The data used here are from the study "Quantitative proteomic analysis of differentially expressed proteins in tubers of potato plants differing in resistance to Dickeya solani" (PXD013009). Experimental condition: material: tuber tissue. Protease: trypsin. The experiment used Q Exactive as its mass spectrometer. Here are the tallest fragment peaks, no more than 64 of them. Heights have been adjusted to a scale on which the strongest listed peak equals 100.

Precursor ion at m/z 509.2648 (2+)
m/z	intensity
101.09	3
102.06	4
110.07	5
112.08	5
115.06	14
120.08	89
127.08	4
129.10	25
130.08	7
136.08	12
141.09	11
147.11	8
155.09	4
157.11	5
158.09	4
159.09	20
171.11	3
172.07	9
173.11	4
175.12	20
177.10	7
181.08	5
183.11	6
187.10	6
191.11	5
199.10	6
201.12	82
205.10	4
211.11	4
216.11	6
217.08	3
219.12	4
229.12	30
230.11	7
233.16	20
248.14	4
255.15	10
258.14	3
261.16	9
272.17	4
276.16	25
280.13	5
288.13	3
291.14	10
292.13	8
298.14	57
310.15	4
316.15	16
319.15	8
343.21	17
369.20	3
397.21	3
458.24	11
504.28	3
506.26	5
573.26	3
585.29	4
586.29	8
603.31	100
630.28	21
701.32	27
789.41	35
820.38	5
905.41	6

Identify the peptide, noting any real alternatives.
1) DLSVPTETR	0.99

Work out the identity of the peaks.
y1 +R = 175.12, y4 +TET = 506.26, y5 +P = 603.31, y7 +SV = 789.41, b2 +DL = 229.12, b3 +S = 316.15, y1-18 = 157.11, y1-17 = 158.09, y5-18 = 585.29, y5-17 = 586.29, b2-18 = 211.11, b3-18 = 298.14, b4-18 = 397.21, a2 = 201.12, immonium E = 102.06